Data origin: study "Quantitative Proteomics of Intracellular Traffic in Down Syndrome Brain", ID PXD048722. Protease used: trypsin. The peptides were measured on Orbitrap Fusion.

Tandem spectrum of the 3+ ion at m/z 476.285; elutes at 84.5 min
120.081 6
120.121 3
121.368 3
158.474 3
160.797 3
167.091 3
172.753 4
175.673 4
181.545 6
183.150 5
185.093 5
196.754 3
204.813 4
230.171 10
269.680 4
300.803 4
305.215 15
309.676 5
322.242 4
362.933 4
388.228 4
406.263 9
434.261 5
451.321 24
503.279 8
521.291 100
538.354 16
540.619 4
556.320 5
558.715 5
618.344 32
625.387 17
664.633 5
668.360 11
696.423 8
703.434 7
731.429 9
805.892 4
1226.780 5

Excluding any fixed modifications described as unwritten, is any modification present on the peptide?
Yes, the peptide is modified: a TMTpro tag on the N-terminus and a TMTpro tag on K8.

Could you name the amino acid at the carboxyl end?
K, that is, lysine.

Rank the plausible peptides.
(tmtpro)-TDPLASSK(tmtpro) (secure)

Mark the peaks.
451.32 is y1; 538.35 is y2; 269.68 is y2^2; 625.39 is y3; 696.42 is y4; 406.26 is b1; 521.29 is b2; 618.34 is b3; 731.43 is b4; 503.28 is b2-18; 703.43 is a4; 305.22 is intact tag

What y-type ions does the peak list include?
y1, y2, y3 and y4.